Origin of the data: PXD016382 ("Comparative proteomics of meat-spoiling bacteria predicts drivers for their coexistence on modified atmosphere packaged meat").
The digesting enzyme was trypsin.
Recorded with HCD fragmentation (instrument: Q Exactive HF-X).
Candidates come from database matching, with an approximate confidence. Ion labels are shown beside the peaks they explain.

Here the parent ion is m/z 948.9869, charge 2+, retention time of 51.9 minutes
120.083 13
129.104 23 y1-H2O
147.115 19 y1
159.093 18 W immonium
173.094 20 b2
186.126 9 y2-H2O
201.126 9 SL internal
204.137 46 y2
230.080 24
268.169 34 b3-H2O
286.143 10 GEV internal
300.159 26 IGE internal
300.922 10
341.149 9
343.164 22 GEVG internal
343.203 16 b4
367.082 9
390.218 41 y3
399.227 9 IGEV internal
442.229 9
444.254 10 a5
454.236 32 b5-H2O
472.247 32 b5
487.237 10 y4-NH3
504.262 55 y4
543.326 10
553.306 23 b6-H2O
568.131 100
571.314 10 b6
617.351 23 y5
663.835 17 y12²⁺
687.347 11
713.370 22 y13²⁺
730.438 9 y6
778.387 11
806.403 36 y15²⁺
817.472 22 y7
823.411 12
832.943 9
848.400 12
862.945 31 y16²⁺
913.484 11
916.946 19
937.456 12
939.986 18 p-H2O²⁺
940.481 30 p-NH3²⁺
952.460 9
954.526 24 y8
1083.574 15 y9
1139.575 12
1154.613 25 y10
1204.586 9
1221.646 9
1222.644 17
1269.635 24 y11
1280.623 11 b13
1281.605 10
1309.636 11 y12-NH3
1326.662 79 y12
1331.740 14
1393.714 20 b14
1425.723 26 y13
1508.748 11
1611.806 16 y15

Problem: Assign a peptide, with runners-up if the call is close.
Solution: ATIGEVGN[+0.9840]AEHSLINWGK
Match confidence: confident, 98%

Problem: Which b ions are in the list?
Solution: b2, b4, b5, b6, b13 and b14.

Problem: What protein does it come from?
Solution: Large ribosomal subunit protein uL2 (rplB, A0AB35G078, Leuconostoc gelidum), residues 190 to 207.